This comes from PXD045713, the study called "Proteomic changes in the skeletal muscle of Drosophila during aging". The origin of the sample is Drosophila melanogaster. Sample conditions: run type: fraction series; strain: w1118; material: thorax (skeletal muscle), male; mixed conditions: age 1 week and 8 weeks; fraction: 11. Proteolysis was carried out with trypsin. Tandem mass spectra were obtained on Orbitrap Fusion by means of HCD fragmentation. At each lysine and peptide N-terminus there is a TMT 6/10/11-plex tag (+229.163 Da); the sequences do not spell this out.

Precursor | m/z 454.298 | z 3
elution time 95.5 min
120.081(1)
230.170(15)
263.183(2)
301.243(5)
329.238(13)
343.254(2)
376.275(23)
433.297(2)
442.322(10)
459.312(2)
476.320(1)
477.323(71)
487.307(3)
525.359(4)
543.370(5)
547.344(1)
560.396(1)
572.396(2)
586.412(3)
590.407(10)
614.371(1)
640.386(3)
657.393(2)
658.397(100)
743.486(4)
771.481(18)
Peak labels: cleaved tag = 230.17, a(1) = 301.24, b(1) = 329.24, y(1) = 376.28, b(2) = 442.32, y(2)-H2O = 459.31, y(2) = 477.32, b(3)-H2O = 525.36, b(3) = 543.37, y(3)-H2O = 572.40, y(3) = 590.41, b(4)-H2O = 640.39, b(4) = 658.40, a(5) = 743.49, b(5) = 771.48
Top candidate: VLTDLITK (firm, 99%)
Calculated monoisotopic mass: 1359.8743 Da; Matched intensity: 94%; Cleavages seen: 7 of 7; Protein match: RE39339p (Pdpr, Q8MQN6); Species: Drosophila melanogaster; Neutral mass: 1359.872 Da